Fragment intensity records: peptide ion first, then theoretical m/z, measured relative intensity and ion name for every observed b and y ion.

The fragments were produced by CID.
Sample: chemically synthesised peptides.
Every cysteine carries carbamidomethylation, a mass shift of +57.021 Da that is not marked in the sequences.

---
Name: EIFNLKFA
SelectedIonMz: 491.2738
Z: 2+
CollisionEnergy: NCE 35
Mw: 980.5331
msms:
  237.1234: 37  # y2
  243.1339: 13  # b2
  365.2183: 100  # y3
  370.2105: 18  # y6^2+
  373.2158: 2  # b6^2+
  390.2024: 4  # b3
  426.7525: 4  # y7^2+
  446.7500: 52  # b7^2+
  478.3024: 18  # y4
  504.2453: 3  # b4
  592.3453: 15  # y5
  617.3293: 8  # b5
  739.4138: 30  # y6
  745.4243: 11  # b6
  892.4927: 2  # b7

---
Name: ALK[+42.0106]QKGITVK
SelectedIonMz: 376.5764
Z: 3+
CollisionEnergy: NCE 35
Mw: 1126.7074
msms:
  147.1128: 1  # y1
  185.1284: 7  # b2
  306.1974: 2  # b5^2+
  323.2183: 1  # y6^2+
  347.2289: 4  # y3
  355.2340: 3  # b3
  387.2476: 1  # y7^2+
  472.3004: 100  # y8^2+
  483.2926: 1  # b4
  517.3344: 6  # y5
  528.8424: 10  # y9^2+

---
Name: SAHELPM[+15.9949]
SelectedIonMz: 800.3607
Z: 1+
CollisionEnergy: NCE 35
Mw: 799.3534
msms:
  263.1060: 4  # y2
  296.1353: 2  # b3
  376.1901: 3  # y3
  425.1779: 19  # b4
  538.2620: 100  # b5
  635.3148: 4  # b6
  642.2916: 7  # y5

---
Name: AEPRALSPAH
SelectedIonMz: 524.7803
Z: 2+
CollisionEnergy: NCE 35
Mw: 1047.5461
msms:
  156.0768: 9  # y1
  227.1139: 2  # y2
  324.1666: 9  # y3
  411.1987: 6  # y4
  424.7405: 100  # y8^2+
  454.2408: 2  # b4
  489.2618: 2  # y9^2+
  595.3198: 1  # y6
  638.3621: 7  # b6
  725.3940: 15  # b7
  848.4737: 7  # y8
  893.4839: 44  # b9

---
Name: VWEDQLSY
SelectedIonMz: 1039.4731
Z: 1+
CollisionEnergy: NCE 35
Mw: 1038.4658
msms:
  415.1976: 4  # b3
  510.2558: 14  # y4
  530.2245: 8  # b4
  625.2828: 7  # y5
  658.2831: 19  # b5
  754.3254: 23  # y6
  771.3672: 100  # b6
  858.3992: 59  # b7
  940.4047: 2  # y7

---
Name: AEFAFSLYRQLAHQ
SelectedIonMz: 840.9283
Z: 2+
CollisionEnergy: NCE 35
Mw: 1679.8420
msms:
  284.1353: 5  # y2
  348.1554: 1  # b3
  355.1725: 5  # y3
  419.1925: 3  # b4
  458.2434: 2  # y7^2+
  468.2565: 2  # y4
  514.7855: 2  # y8^2+
  543.2744: 2  # b9^2+
  558.3015: 6  # y9^2+
  566.2609: 4  # b5
  596.3151: 6  # y5
  607.3036: 3  # b10^2+
  631.8356: 4  # y10^2+
  653.2930: 5  # b6
  663.8457: 5  # b11^2+
  667.3542: 8  # y11^2+
  699.3643: 6  # b12^2+
  740.8884: 33  # y12^2+
  752.4162: 15  # y6
  766.3770: 19  # b7
  767.8937: 100  # b13^2+
  805.4097: 20  # y13^2+
  915.4796: 13  # y7
  929.4404: 5  # b8
  1028.5636: 6  # y8
  1085.5415: 7  # b9
  1115.5956: 15  # y9
  1213.6000: 5  # b10
  1262.6641: 5  # y10
  1326.6841: 17  # b11
  1333.7012: 5  # y11
  1397.7212: 50  # b12
  1534.7802: 11  # b13

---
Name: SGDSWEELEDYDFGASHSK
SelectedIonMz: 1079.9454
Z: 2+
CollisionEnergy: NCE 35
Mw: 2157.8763
msms:
  347.1198: 2  # b4
  371.2037: 6  # y3
  458.2358: 10  # y4
  529.2729: 11  # y5
  533.1990: 7  # b5
  563.7437: 2  # y10^2+
  586.2944: 27  # y6
  628.2650: 2  # y11^2+
  662.2416: 12  # b6
  684.8069: 2  # y12^2+
  733.3628: 97  # y7
  749.3282: 2  # y13^2+
  791.2842: 23  # b7
  813.8495: 4  # y14^2+
  848.3897: 43  # y8
  904.3683: 24  # b8
  906.8892: 20  # y15^2+
  950.4052: 56  # y16^2+
  963.3766: 2  # b17^2+
  1006.8927: 5  # b18^2+
  1007.9187: 13  # y17^2+
  1011.4531: 84  # y9
  1033.4109: 42  # b9
  1036.4294: 25  # y18^2+
  1126.4800: 98  # y10
  1148.4379: 42  # b10
  1255.5226: 100  # y11
  1311.5012: 14  # b11
  1368.6067: 83  # y12
  1426.5281: 44  # b12
  1497.6492: 44  # y13
  1573.5966: 12  # b13
  1626.6918: 40  # y14
  1630.6180: 3  # b14
  1701.6552: 7  # b15
  1788.6871: 3  # b16
  1812.7711: 3  # y15
  1925.7461: 10  # b17

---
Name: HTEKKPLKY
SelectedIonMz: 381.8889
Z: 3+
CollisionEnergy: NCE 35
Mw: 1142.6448
msms:
  155.5917: 6  # y2^2+
  182.0812: 50  # y1
  239.1139: 22  # b2
  260.6601: 61  # y4^2+
  310.1761: 17  # y2
  312.6768: 72  # b5^2+
  324.7076: 50  # y5^2+
  361.2032: 56  # b6^2+
  368.1565: 72  # b3
  388.7551: 33  # y6^2+
  423.2602: 6  # y3
  453.2764: 17  # y7^2+
  481.7927: 78  # b8^2+
  496.2514: 44  # b4
  503.8002: 17  # y8^2+
  520.3130: 100  # y4

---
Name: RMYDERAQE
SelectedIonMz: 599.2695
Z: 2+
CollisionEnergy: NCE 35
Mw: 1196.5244
msms:
  426.1951: 4  # b6^2+
  451.2122: 2  # b3
  455.6987: 1  # y7^2+
  461.7136: 4  # b7^2+
  503.2572: 10  # y4
  521.2189: 5  # y8^2+
  525.7429: 12  # b8^2+
  566.2391: 100  # b4
  632.2998: 84  # y5
  695.2817: 10  # b5
  851.3829: 1  # b6
  910.3901: 4  # y7
  1041.4305: 3  # y8